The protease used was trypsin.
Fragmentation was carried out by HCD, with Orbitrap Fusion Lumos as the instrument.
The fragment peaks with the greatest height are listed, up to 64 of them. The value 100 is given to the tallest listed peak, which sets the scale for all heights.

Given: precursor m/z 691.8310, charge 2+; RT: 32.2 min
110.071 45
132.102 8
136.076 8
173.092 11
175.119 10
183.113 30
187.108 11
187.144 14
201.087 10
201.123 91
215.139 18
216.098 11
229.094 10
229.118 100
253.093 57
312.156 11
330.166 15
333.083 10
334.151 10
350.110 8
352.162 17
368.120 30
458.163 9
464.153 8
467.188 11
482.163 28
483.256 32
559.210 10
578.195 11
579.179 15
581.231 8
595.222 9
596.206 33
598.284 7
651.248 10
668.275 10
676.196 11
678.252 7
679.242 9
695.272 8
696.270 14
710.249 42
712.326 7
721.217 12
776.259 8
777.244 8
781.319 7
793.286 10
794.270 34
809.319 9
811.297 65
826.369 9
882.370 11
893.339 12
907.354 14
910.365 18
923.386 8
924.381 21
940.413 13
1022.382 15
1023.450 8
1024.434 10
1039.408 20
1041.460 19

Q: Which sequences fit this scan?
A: IDITNNNDHDVL
ID confidence: secure

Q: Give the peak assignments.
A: 110.071 is immonium H, 132.102 is y1, 201.123 is a2, 229.118 is b2, 312.156 is int DIT-H2O, 330.166 is int DIT, 352.162 is int HDV, 368.120 is int DHD, 458.163 is int NNND, 467.188 is int DHDV, 482.163 is int NDHD, 483.256 is y4, 598.284 is y5, 712.326 is y6, 826.369 is y7, 923.386 is y8-NH3, 940.413 is y8, 1023.450 is y9-H2O, 1024.434 is y9-NH3, 1041.460 is y9

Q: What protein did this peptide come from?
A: Hemocyanin subunit 1 (A0A0U1ZVT9), residues 487 to 498.

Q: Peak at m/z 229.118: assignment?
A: Ion b2 is the peak at m/z 229.118: the first 2 residues (ID), charge 1+.

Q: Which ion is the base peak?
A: The ion at m/z 229.118 is b2, corresponding to the first 2 residues (ID), charge 1+.

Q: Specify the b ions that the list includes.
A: b2.